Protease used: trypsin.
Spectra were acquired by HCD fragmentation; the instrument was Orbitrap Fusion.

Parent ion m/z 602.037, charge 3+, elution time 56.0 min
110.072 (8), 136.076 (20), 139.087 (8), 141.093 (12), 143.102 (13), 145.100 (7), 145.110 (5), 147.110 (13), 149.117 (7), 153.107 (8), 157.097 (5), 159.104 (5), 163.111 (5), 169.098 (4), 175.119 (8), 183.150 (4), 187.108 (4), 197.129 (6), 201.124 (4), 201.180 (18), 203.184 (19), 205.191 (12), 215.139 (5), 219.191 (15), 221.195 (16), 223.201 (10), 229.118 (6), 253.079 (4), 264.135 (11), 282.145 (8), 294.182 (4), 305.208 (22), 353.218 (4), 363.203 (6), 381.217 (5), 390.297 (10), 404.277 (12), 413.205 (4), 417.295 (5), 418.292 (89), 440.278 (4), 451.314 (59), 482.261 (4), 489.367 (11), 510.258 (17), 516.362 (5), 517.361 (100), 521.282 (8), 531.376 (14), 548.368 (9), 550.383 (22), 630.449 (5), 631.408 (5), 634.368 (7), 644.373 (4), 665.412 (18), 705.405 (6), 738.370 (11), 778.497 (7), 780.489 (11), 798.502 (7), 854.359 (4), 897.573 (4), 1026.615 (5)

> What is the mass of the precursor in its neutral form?
The neutral mass is 1803.089 Da, from (m/z − 1.00728) × 3.

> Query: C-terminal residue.
Residue: lysine (K).

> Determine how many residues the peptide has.
It has 11 residues.

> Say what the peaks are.
* 169.098 = internal SV-H2O
* 187.108 = internal SV
* 197.129 = internal VP
* 201.124 = internal VE-CO
* 229.118 = internal VE
* 264.135 = internal PPS-H2O
* 282.145 = internal PPS
* 294.182 = internal VPP
* 390.297 = a1
* 418.292 = b1
* 451.314 = y1
* 489.367 = a2
* 510.258 = internal PPSVE
* 517.361 = b2
* 550.383 = y2
* 644.373 = y9²⁺
* 665.412 = y3
* 778.497 = y4
* 780.489 = b5-H2O
* 798.502 = b5
* 897.573 = b6
* 1026.615 = b7

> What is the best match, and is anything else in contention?
  [iTRAQ8plex]-LVPPSVELDVK[iTRAQ8plex], 0.99

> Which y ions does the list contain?
y1, y2, y3, y4 and y9.